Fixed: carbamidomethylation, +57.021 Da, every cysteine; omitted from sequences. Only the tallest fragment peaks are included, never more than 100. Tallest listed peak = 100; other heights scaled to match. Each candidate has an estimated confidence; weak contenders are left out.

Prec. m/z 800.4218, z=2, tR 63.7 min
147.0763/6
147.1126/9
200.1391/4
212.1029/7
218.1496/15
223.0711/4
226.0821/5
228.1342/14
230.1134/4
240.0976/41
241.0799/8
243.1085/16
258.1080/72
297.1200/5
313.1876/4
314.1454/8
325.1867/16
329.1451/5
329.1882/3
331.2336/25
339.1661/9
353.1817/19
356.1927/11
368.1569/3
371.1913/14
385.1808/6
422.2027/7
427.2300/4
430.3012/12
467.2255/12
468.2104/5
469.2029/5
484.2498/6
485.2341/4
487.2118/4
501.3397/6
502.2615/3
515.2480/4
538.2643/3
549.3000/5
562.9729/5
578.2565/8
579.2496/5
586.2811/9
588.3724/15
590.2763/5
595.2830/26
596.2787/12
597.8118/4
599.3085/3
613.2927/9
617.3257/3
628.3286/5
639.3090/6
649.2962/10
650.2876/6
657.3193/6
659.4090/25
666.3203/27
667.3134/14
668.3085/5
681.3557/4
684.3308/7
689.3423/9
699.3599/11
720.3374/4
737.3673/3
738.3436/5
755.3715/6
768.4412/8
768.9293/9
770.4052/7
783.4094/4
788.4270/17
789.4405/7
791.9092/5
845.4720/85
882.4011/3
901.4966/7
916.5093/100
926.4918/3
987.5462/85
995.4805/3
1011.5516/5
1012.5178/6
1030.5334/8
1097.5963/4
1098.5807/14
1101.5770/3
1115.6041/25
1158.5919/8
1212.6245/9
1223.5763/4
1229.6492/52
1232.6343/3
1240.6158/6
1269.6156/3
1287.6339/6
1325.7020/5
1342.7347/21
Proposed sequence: EQINQAAGEASAVLAK
Confidence: 99%
Precursor mass error: +1.7 ppm; Share of listed intensity explained: 71%; Bonds covered: 13 of 15; Source protein: Stomatin-like protein 2, mitochondrial (STOML2, Q9UJZ1); Position in protein: 235-250; Taxon: Homo sapiens; Precursor neutral mass: 1598.829 Da; Order taken from the database: E1-Q2, G8-E9
Peak labels: 916.5093: y10 | 987.5462: y11 | 845.4720: y9 | 258.1080: b2 | 1229.6492: y13 | 240.0976: b2-H2O | 666.3203: b6-H2O | 595.2830: b5-H2O | 331.2336: y3 | 659.4090: y7 | 1115.6041: y12 | 1342.7347: y14 | 353.1817: b3-H2O | 243.1085: int NQ | 218.1496: y2 | 588.3724: y6 | 371.1913: b3 | 1098.5807: y12-NH3 | 228.1342: int IN | 467.2255: b4-H2O | 430.3012: y4 | 356.1927: int QIN | 1212.6245: y13-NH3 | 613.2927: b5 | 147.1126: y1 | 314.1454: int NQA | 241.0799: b2-NH3 | 684.3308: b6 | 501.3397: y5 | 755.3715: b7 | 385.1808: int NQAA | 484.2498: int QINQ | 468.2104: b4-NH3 | 791.9092: prec-NH3^2 | 1325.7020: y14-NH3 | 329.1451: int AAGE | 738.3436: b7-NH3 | 549.3000: y12-H2O^2 | 485.2341: b4 | 427.2300: int INQA | 1097.5963: y12-H2O | 200.1391: y2-H2O | 230.1134: a2 | 1269.6156: b13

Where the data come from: This one is from Homo sapiens. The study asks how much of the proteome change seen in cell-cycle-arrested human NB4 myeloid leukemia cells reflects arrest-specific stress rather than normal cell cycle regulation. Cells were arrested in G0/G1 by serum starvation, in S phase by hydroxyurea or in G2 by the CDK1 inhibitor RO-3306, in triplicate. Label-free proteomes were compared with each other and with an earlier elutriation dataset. Recorded for this sample: strain: NB4; material: cells; medium: RPMI-1640; method: label-free nanoLC-MS/MS, Q Exactive, Top10 HCD. The data were collected using HCD fragmentation.